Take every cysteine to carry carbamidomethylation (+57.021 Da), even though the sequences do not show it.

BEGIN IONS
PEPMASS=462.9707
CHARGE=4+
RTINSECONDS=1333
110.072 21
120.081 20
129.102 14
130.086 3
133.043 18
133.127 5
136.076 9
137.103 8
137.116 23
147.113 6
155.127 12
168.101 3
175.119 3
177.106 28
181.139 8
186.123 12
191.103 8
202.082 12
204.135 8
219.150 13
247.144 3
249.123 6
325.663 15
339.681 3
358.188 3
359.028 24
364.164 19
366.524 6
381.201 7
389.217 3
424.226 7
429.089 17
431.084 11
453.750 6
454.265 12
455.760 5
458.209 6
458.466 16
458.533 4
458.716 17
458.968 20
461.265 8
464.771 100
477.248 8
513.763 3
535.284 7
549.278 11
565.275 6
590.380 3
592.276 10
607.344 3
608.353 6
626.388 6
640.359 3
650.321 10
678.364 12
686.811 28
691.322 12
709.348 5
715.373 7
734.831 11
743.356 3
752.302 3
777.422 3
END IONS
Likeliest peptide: RSHSGTRPFACDICGK, 0.99
Modifications: only the fixed ones | Calculated monoisotopic mass: 1847.8519 Da | Precursor error: +1.0 ppm | Bonds covered: 9 of 15 | Species: Homo sapiens
Peak labels:
* 147.113 = y1
* 204.135 = y2
* 364.164 = y3
* 477.248 = y4
* 592.276 = y5
* 752.302 = y6
* 691.322 = y12++
* 734.831 = y13++
* 381.201 = b3
* 191.103 = b3++
* 513.763 = b9++
* 549.278 = b10++
* 366.524 = b10+++
* 686.811 = b12++
* 458.209 = b12+++
* 743.356 = b13++
* 129.102 = y1-H2O
* 130.086 = y1-NH3
* 186.123 = y2-H2O
* 458.466 = prec-H2O++++
* 458.716 = prec-NH3++++
* 110.072 = immonium H
* 120.081 = immonium F
* 133.043 = immonium C(cam)
* 458.968 = prec-NH3++++ isotope

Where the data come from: The biological source of the sample is Homo sapiens. Sample details: extract: whole proteome; method: triplex SILAC (light/medium/heavy), basic reversed-phase fractionation, Q Exactive; silac mix: light DMSO, medium lenalidomide 1 uM, heavy lenalidomide 10 uM; fraction: 01. Cleavage enzyme: trypsin. Ions fragmented via HCD.